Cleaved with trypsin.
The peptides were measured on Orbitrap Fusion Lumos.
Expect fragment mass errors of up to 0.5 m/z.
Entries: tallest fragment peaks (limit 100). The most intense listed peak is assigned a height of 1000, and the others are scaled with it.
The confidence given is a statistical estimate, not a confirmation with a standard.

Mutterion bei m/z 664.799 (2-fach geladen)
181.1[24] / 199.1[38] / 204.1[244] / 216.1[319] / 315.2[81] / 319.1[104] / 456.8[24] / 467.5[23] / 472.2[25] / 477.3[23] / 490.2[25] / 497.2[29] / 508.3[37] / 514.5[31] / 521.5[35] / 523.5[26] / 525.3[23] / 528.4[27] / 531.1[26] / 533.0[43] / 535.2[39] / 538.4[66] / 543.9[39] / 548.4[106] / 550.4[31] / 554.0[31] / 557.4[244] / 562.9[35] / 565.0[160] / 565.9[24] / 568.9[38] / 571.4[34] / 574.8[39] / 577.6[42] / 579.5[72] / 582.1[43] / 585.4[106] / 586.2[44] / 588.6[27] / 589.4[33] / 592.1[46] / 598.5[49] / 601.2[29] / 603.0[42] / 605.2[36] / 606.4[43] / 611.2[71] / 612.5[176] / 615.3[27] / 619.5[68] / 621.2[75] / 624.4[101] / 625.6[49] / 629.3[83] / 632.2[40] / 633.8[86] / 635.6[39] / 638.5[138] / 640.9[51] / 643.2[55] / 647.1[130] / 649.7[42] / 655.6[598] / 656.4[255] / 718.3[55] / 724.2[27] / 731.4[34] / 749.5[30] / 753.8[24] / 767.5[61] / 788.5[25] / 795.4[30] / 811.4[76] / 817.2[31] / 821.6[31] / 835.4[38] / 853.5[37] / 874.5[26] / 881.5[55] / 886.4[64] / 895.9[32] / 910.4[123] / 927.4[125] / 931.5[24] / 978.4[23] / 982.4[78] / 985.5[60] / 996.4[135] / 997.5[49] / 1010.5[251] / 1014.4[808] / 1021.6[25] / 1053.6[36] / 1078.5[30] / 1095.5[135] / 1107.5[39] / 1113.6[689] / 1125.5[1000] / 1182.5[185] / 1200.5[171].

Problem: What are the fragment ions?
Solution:
204.1 y2 +GK
319.1 y3 +D
767.5 y6 +RYE
927.4 y7 +C[Carbamidomethyl]
1014.4 y8 +S
1113.6 y9 +V
557.4 y9^2+
216.1 b2 +SQ
315.2 b3 +V
718.3 b6 +SC[Carbamidomethyl]R
881.5 b7 +Y
1010.5 b8 +E
1125.5 b9 +D
1182.5 b10 +G
910.4 y7-NH3
996.4 y8-H2O
1095.5 y9-H2O
548.4 y9-H2O^2+
612.5 y10-H2O^2+
199.1 b2-NH3
1107.5 b9-H2O
982.4 a8
655.6 precursor-H2O^2+

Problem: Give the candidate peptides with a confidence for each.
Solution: SQVSC[Carbamidomethyl]RYEDGK
Probability: 0.99

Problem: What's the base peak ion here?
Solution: For m/z 1125.5, the assignment is b9: the first 9 residues (SQVSCRYED), charge 1+.